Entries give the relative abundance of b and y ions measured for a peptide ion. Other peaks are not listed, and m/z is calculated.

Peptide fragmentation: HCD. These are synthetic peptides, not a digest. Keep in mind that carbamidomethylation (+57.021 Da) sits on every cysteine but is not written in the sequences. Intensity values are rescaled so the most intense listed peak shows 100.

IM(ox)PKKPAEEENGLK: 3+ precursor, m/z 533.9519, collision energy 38
#1 147.11  20 = y1
#2 260.20  3 = y2
#3 261.13  17 = b2
#4 317.22  6 = y3
#5 431.26  12 = y4
#6 493.74  10 = y9++
#7 557.79  22 = y10++
#8 560.30  9 = y5
#9 621.84  6 = y11++
#10 670.36  20 = y12++
#11 689.35  12 = y6
#12 743.88  3 = y13++
#13 818.39  11 = y7
#14 889.43  12 = y8
#15 986.48  100 = y9
#16 1114.57  16 = y10
#17 1242.67  2 = y11

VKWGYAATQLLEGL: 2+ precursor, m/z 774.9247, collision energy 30
#1 132.10  68 = y1
#2 189.12  92 = y2
#3 228.17  46 = b2
#4 318.17  52 = y3
#5 431.25  33 = y4
#6 503.26  23 = b9++
#7 559.80  17 = b10++
#8 634.33  18 = b5
#9 705.37  37 = b6
#10 776.41  24 = b7
#11 877.46  17 = b8
#12 1005.52  86 = b9
#13 1118.60  100 = b10
#14 1231.68  60 = b11

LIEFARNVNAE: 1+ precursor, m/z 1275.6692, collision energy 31
#1 227.18  15 = b2
#2 356.22  23 = b3
#3 503.29  9 = b4
#4 574.32  12 = b5
#5 702.35  11 = y6
#6 730.42  55 = b6
#7 773.39  13 = y7
#8 844.47  18 = b7
#9 920.46  100 = y8
#10 943.54  12 = b8
#11 1049.50  10 = y9
#12 1057.58  27 = b9
#13 1128.62  34 = b10
#14 1162.59  5 = y10

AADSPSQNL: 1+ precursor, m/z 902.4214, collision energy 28
#1 143.08  2 = b2
#2 246.14  2 = y2
#3 258.11  2 = b3
#4 345.14  10 = b4
#5 374.20  8 = y3
#6 442.19  6 = b5
#7 461.24  3 = y4
#8 529.23  6 = b6
#9 558.29  100 = y5
#10 645.32  17 = y6
#11 657.28  19 = b7
#12 760.35  3 = y7
#13 771.33  15 = b8
#14 831.38  1 = y8

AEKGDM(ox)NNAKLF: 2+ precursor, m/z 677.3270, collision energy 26
#1 166.09  5 = y1
#2 201.09  5 = b2
#3 279.17  21 = y2
#4 407.27  10 = y3
#5 474.20  4 = b9++
#6 501.23  7 = b5
#7 538.25  30 = b10++
#8 577.29  26 = y10++
#9 594.79  100 = b11++
#10 853.42  4 = y7
#11 876.35  8 = b8
#12 947.39  34 = b9
#13 1025.47  23 = y9
#14 1075.48  24 = b10
#15 1153.57  4 = y10

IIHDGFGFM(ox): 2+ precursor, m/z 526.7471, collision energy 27
#1 166.05  100 = y1
#2 227.18  3 = b2
#3 313.12  19 = y2
#4 364.23  9 = b3
#5 370.14  7 = y3
#6 479.26  5 = b4
#7 536.28  5 = b5
#8 683.35  14 = b6
#9 740.37  37 = b7
#10 826.32  5 = y7
#11 887.44  41 = b8
#12 939.40  4 = y8

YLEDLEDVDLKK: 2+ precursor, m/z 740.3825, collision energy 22
#1 147.11  20 = y1
#2 275.21  14 = y2
#3 277.15  100 = b2
#4 388.29  25 = y3
#5 406.20  29 = b3
#6 480.27  2 = y8++
#7 503.32  17 = y4
#8 521.22  30 = b4
#9 537.79  3 = y9++
#10 602.31  87 = y10++
#11 602.39  15 = y5
#12 634.31  17 = b5
#13 658.85  46 = y11++
#14 717.41  29 = y6
#15 763.35  10 = b6
#16 846.46  43 = y7
#17 878.38  14 = b7
#18 959.54  22 = y8
#19 977.45  6 = b8
#20 1074.57  37 = y9
#21 1092.47  9 = b9
#22 1203.61  73 = y10
#23 1205.56  4 = b10
#24 1316.69  4 = y11

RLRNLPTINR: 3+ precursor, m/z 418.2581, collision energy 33
#1 175.12  43 = y1
#2 213.65  21 = b3++
#3 270.67  36 = b4++
#4 289.16  7 = y2
#5 300.68  21 = y5++
#6 327.21  14 = b5++
#7 402.25  21 = y3
#8 426.26  43 = b7++
#9 482.81  14 = b8++
#10 503.29  43 = y4
#11 539.83  29 = b9++
#12 548.83  36 = y9++
#13 600.35  100 = y5
#14 713.43  14 = y6

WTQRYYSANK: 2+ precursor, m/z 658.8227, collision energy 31
#1 147.11  83 = y1
#2 261.16  66 = y2
#3 288.13  10 = b2
#4 332.19  17 = y3
#5 419.22  30 = y4
#6 515.26  8 = y8++
#7 565.78  31 = y9++
#8 572.29  19 = b4
#9 582.29  8 = y5
#10 735.36  7 = b5
#11 745.35  6 = y6
#12 898.42  47 = b6
#13 901.45  8 = y7
#14 985.45  41 = b7
#15 1029.51  47 = y8
#16 1056.49  100 = b8
#17 1130.56  21 = y9
#18 1170.53  64 = b9

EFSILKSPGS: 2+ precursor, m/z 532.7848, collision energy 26
#1 106.05  5 = y1
#2 260.12  28 = y3
#3 277.12  20 = b2
#4 347.16  18 = y4
#5 364.15  9 = b3
#6 475.25  59 = y5
#7 588.34  100 = y6
#8 701.42  17 = y7
#9 788.45  57 = y8
#10 805.45  7 = b7

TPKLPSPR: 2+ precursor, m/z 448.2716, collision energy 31
#1 175.12  7 = y1
#2 199.11  9 = b2
#3 228.63  2 = y4++
#4 272.17  3 = y2
#5 327.20  11 = b3
#6 349.22  12 = y6++
#7 359.20  2 = y3
#8 397.75  23 = y7++
#9 440.29  13 = b4
#10 456.26  100 = y4
#11 569.34  39 = y5
#12 697.44  22 = y6
#13 794.49  3 = y7

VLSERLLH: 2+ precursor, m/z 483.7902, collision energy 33
#1 156.08  49 = y1
#2 213.16  10 = b2
#3 269.16  6 = y2
#4 377.71  7 = y6++
#5 382.24  2 = y3
#6 434.26  21 = y7++
#7 538.35  5 = y4
#8 585.34  9 = b5
#9 667.39  7 = y5
#10 698.42  9 = b6
#11 754.42  100 = y6
#12 811.50  21 = b7
#13 867.50  35 = y7